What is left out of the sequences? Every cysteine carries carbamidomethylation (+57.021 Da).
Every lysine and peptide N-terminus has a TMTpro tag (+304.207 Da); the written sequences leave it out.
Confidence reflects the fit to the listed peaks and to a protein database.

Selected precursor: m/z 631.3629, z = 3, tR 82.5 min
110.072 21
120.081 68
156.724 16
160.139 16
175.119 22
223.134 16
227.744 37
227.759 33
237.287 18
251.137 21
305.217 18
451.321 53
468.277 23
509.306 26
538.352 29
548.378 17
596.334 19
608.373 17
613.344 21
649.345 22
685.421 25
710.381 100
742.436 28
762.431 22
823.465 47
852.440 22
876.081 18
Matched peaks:
| m/z | ion |
|---|---|
| 451.321 | y1 |
| 538.352 | y2 |
| 685.421 | y3 |
| 742.436 | y4 |
| 468.277 | b1 |
| 596.334 | b2 |
| 710.381 | b3 |
| 823.465 | b4 |
| 120.081 | imm. F |
| 305.217 | intact tag |
Match: YQNLIDVGFSK
Assignment confidence: 0.99
Mods: only the fixed ones; Precursor error: -1.7 ppm; Explained intensity: 53%; Backbone bonds with an ion: 8 of 10; From protein: Cell division cycle protein 23 homolog (CDC23, Q9UJX2); Residues: 251-261; Protein's organism: Homo sapiens; Residues the ladder does not order: I5-V7

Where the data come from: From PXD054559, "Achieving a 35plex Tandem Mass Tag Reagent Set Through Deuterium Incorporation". Source organism: Homo sapiens. Protease used: trypsin. Fragmentation | HCD.